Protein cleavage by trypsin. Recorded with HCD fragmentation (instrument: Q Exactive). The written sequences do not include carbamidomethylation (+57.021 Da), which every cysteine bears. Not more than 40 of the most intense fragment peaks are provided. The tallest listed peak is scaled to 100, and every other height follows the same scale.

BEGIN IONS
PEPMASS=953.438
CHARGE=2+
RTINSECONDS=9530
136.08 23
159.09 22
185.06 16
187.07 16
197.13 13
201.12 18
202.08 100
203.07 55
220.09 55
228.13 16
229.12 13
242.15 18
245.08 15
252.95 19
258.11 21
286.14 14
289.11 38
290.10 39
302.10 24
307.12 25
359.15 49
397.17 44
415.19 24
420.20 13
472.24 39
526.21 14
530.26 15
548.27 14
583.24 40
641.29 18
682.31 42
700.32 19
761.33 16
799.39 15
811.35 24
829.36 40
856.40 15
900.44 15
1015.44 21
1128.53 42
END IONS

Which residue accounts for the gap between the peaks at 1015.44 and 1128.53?
The spacing of 113.09 matches leucine or isoleucine (L/I), whose residue mass is 113.08.

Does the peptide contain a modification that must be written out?
None.

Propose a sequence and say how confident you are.
1. EGLDEGVEWLTEQLSNS, probability 99%

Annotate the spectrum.
y2 +NS at 220.09, y3 +S at 307.12, y4 +L at 420.20, y5 +Q at 548.27, b2 +EG at 187.07, b4 +LD at 415.19, b7 +EGV at 700.32, b8 +E at 829.36, b9 +W at 1015.44, b10 +L at 1128.53, y2-H2O at 202.08, y2-NH3 at 203.07, y3-H2O at 289.11, y3-NH3 at 290.10, y5-H2O at 530.26, y7-NH3 at 761.33, b4-H2O at 397.17, b5-H2O at 526.21, b6-H2O at 583.24, b7-H2O at 682.31, b8-H2O at 811.35, internal-LS at 201.12, internal-LD at 229.12, internal-QL at 242.15, internal-DE at 245.08, internal-EQ at 258.11, internal-GLD at 286.14, internal-DEG at 302.10, internal-TEQ at 359.15, internal-LTEQ at 472.24, imm W at 159.09